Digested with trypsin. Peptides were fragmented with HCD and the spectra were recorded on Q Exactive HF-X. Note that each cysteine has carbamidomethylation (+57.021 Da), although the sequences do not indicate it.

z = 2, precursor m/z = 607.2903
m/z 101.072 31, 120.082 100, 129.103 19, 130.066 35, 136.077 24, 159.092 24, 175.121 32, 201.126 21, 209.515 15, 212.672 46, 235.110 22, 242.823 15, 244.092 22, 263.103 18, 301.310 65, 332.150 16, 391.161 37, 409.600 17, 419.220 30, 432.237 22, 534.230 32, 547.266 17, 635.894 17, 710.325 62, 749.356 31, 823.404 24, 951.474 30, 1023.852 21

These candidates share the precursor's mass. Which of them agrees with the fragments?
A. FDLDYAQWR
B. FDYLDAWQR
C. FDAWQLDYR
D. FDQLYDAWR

D = FDQLYDAWR.

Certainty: 0.99
Peaks accounted for:
101.072: immonium Q
120.082: immonium F
136.077: immonium Y
159.092: immonium W
175.121: y1
235.110: a2
244.092: int(DQ)
263.103: b2
391.161: b3
432.237: y3
547.266: y4
710.325: y5
823.404: y6
951.474: y7